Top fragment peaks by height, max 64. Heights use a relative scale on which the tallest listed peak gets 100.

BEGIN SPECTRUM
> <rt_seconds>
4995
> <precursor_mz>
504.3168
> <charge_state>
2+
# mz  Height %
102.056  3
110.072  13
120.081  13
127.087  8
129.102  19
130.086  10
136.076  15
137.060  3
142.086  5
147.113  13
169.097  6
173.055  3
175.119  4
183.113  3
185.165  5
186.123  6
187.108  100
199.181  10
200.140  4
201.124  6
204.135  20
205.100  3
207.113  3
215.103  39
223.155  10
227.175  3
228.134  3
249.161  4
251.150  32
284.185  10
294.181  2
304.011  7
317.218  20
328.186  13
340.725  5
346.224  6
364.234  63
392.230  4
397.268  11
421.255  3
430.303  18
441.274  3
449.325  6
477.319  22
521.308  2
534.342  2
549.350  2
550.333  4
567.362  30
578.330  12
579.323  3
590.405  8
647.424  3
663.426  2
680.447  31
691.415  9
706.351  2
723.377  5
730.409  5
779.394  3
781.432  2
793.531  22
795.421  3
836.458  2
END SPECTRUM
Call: DVILHIIGK (99%)
PTMs: none
Chemical formula: C47H82N12O12
Precursor mass error: +1.5 ppm
Intensity explained: 77%
Backbone bonds with an ion: 7 of 8
Source protein: 3-isopropylmalate dehydratase large subunit (leuC, A0AAI8MPM1)
Protein's organism: Helicobacter cinaedi
Measured neutral mass: 1006.619 Da
Ions assigned: Imm-H (110.07) | y(1)-H2O (129.10) | y(1)-NH3 (130.09) | y(1) (147.11) | y(2)-H2O (186.12) | a(2) (187.11) | IL-CO internal (199.18) | y(2) (204.14) | b(2) (215.10) | LH-CO internal (223.16) | IL internal (227.18) | LH internal (251.15) | y(5)^2 (284.19) | y(3) (317.22) | b(3) (328.19) | y(6)^2 (340.73) | ILH internal (364.23) | y(7)^2 (397.27) | HIIG internal (421.26) | y(4) (430.30) | b(4) (441.27) | ILHI internal (477.32) | y(5)-NH3 (550.33) | y(5) (567.36) | b(5) (578.33) | y(6) (680.45) | b(6) (691.42) | y(7) (793.53)

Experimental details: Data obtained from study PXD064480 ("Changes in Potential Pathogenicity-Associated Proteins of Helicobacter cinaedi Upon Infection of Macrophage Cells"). Derived from Helicobacter cinaedi CCUG 18818 = ATCC BAA-847. Proteome of Helicobacter cinaedi strain BAA-847 was profiled under standard culture conditions and after 24 h infection of M1-type macrophages derived from donor blood, to find proteins linked to pathogenicity and foam cell formation. Sample details: strain: ATCC BAA-847. The digestion used trypsin. Instrument: Q Exactive HF.